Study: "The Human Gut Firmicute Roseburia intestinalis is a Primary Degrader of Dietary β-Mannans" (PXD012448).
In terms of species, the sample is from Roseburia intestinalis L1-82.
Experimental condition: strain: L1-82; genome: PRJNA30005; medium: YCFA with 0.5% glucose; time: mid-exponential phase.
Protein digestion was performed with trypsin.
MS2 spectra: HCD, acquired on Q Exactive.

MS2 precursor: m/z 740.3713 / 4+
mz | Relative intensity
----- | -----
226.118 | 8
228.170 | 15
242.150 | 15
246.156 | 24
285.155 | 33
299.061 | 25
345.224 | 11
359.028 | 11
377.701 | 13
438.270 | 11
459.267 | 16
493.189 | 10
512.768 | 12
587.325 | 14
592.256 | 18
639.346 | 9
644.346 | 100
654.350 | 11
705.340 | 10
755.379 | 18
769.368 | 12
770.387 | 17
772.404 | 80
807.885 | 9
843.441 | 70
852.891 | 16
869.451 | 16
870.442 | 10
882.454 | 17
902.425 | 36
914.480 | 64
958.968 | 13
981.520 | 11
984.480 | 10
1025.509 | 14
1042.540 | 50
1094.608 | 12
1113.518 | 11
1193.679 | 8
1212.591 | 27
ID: ANVKPEMVDEVKM(ox)GC(cam)VIQAAQGQNVAR (confidence 99%)
PTMs: oxidation on M13 and carbamidomethylation on C15
Elemental formula: C122H208N38O41S3
Precursor mass error: +1.3 ppm
Matched intensity: 78%
Bond coverage: 18 of 26
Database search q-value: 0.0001
Precursor neutral mass: 2957.456 Da
Peaks accounted for: 228.17 [int(VK)], 242.15 [int(IQ)], 246.16 [y2], 285.16 [b3], 345.22 [y3], 459.27 [y4], 493.19 [int(KM(ox)GC(cam))], 587.33 [y5], 639.35 [b6], 644.35 [y6], 755.38 [y7-NH3], 770.39 [b7], 772.40 [y7], 843.44 [y8], 852.89 [b15(2+)], 869.45 [b8], 902.43 [b16(2+)], 914.48 [y9], 958.97 [b17(2+)], 984.48 [b9], 1025.51 [y10-NH3], 1042.54 [y10], 1113.52 [b10], 1212.59 [b11]